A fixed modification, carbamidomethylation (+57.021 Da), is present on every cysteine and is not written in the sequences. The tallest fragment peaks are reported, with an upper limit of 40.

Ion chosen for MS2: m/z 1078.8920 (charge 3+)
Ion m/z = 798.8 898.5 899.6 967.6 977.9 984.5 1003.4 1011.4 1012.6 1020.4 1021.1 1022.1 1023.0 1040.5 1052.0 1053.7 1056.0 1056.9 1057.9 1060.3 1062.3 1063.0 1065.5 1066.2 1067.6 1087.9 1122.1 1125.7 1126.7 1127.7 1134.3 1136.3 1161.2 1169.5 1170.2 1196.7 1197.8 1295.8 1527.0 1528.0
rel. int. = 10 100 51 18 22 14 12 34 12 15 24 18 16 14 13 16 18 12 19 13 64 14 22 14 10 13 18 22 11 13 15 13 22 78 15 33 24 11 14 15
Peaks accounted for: y8+ (898.5); y10+ +NL (1125.7); y11+ +A (1196.7); y12+ +V (1295.8); y20++ (1062.3); b10+ (984.5); b15+ (1527.0); b20++ (1020.4); b23++ +ANL (1169.5); b10-NH3+ (967.6); b20-H2O++ or y9+ (1011.4); y8+ isotope (899.6); y10+ isotope (1126.7); y11+ isotope (1197.8); b15+ isotope (1528.0)
Sequence: EVAAAQETLAQELTAAQDVVANLPQALQDAR 90%
Elemental formula: C137H228N40O50 | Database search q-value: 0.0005 | Organism: Mycobacterium tuberculosis | Order not fixed by the main ion series: E1-A10, E12-A15, A16-V19, N22-L23, P24-R31

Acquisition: The specimen is from Mycobacterium tuberculosis variant bovis BCG. The sample: strain: BCG; material: membrane vesicles; extract: SDS-PAGE in-gel tryptic digest. Digestion of the proteins employed trypsin. Spectrometer: LTQ Orbitrap Velos Pro. Expect fragment mass errors of up to 0.5 m/z.